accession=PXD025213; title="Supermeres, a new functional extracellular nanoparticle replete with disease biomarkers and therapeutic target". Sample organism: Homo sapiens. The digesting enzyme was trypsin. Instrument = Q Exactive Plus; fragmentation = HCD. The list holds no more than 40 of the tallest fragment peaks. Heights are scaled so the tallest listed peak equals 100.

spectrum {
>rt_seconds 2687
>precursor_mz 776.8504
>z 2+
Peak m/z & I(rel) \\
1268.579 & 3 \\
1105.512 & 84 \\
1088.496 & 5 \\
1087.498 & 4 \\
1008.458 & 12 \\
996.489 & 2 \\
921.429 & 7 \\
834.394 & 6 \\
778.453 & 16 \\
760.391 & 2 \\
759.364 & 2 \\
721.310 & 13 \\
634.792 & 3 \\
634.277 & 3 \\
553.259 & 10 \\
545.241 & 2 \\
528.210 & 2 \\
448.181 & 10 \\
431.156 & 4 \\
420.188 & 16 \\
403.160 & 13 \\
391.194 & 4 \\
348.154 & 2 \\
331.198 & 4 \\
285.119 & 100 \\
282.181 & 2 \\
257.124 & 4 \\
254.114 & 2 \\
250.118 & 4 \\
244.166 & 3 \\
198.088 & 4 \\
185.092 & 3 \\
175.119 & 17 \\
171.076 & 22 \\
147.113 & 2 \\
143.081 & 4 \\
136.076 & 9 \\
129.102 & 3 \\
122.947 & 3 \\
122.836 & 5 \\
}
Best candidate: [Delta:H(2)C(2)]-SGNYPSSLSNETDR
Confidence: 70%
Peak labels:
- y1, 175.119
- y3, 391.194
- y5, 634.277
- y6, 721.310
- y7, 834.394
- y8, 921.429
- y9, 1008.458
- y10, 1105.512
- y10^2, 553.259
- y11, 1268.579
- y11^2, 634.792
- b2, 171.076
- b3, 285.119
- b4, 448.181
- y10-18, 1087.498
- b4-17, 431.156
- b5-17, 528.210
- a2, 143.081
- a3, 257.124
- a4, 420.188
- PS internal, 185.092
- YPS internal, 348.154
- immonium Y, 136.076
- y10-18 isotope, 1088.496